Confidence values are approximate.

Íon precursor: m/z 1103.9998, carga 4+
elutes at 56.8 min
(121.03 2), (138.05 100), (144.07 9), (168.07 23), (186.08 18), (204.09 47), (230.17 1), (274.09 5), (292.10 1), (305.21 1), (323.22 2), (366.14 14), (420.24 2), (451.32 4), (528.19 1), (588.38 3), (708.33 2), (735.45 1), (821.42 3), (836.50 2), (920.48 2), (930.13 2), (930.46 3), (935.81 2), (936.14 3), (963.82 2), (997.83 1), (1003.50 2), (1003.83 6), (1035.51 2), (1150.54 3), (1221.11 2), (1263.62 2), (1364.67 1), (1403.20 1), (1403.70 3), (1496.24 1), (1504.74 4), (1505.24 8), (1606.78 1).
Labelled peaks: y1 +K[TMTpro] 451.32; y2 +H 588.38; y3 +F 735.45; y4 +T 836.50; b1 +[TMTpro]-D 420.24; b3 +QC[Carbamidomethyl] 708.33; b4 +I 821.42; b5 +V 920.48; b6 +D 1035.51; b7 +D 1150.54; b8 +I 1263.62; b9 +T 1364.67; ox HexNAc fragment 138.05; ox HexNAc fragment 144.07; ox HexNAc-2H2O 168.07; ox HexNAc-H2O 186.08; ox HexNAc 204.09; ox HexHexNAc 366.14; ox Hex2HexNAc 528.19; Y0 3+ 935.81; Y1 3+ 1003.50; Y0 2+ 1403.20; Y1 2+ 1504.74; intact tag 305.21; Y0 3+ iso1 936.14; Y1 3+ iso1 1003.83; Y0 2+ iso1 1403.70; Y1 2+ iso1 1505.24
Candidates, best first:
1. [TMTpro]-DQC[Carbamidomethyl]IVDDITYNVNDTFHK[TMTpro] with an N-glycan of about 1607 Da, composition not settled, taking the precursor as the M+1 isotope peak (90%)

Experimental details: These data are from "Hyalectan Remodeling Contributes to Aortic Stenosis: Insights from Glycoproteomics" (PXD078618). Material from Homo sapiens was analysed. The sample: material: aortic valve leaflet; extract: guanidine HCl extract, glycopeptide enriched (HILIC-Z); multiplexed groups: control valve, noncalcified and calcified regions of diseased valve, pooled reference. Digestion of the proteins employed trypsin. Setup: Orbitrap Ascend, HCD.